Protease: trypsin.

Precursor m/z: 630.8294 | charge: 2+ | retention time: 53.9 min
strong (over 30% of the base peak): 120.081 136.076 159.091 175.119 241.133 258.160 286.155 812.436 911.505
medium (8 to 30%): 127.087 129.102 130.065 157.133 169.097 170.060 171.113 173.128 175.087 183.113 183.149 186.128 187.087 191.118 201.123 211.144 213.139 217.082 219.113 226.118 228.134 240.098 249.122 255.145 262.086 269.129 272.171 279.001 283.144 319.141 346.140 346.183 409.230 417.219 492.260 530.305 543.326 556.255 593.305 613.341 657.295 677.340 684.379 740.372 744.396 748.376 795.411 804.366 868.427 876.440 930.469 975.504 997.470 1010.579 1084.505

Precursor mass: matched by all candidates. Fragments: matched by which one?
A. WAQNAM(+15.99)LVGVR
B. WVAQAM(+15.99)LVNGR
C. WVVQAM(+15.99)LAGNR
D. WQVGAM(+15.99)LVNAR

C.

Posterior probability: 99%
Fragment matches: a2 (258.160), y1 (175.119), y9-64 (911.505), b2 (286.155), y8-64 (812.436), imm. W (159.091), y7-64 (684.379), y9 (975.504), y7 (748.376), y8 (876.440), y6-64 (613.341), y5 (530.305), y4 (417.219), y3 (346.183), y6 (677.340), y10-64 (1010.579)